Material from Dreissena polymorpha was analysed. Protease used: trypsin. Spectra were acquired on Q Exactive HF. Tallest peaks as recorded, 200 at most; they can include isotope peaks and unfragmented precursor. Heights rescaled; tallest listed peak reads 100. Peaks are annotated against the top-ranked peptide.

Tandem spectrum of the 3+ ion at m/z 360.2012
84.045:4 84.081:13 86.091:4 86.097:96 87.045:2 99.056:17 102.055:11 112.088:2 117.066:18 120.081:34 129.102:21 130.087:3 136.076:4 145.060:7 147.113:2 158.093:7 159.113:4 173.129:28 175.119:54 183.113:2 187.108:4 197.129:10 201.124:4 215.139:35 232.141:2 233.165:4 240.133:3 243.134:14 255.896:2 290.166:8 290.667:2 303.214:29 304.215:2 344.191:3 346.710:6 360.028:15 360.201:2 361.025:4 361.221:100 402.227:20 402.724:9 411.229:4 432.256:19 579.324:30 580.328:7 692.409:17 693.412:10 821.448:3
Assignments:
- y1 +R, 175.12
- y2 +K, 303.21
- y3 +E, 432.26
- y4 +F, 579.32
- y4++, 290.17
- y5 +L, 692.41
- y5++, 346.71
- y6 +E, 821.45
- y6++, 411.23
- b2 +GS, 145.06
- y1-NH3, 158.09
- y6-H2O++, 402.23
- b3-H2O, 240.13
- a2, 117.07
- precursor+++, 360.20
- int SL-CO, 173.13
- int SL-H2O, 183.11
- int SL, 201.12
- int LE-CO, 215.14
- int LE, 243.13
- imm(E-H2O), 84.05
- imm(K-NH3), 84.08
- imm(L/I), 86.10
- imm(E), 102.06
- imm(R-NH3), 112.09
- imm(F), 120.08
- y4++ isotope, 290.67
- y2 isotope, 304.22
- y4 isotope, 580.33
- y5 isotope, 693.41
Suggested sequence: GSLELFEKR
Posterior probability: 0.99
Close rivals: none in contention
Modified residues: none | Theoretical neutral mass: 1077.5819 Da | Precursor error: -0.1 ppm | Matched intensity: 70% | Bonds covered: 7 of 8 | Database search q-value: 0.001 | Protein's organism: Dreissena polymorpha | Precursor neutral mass: 1077.582 Da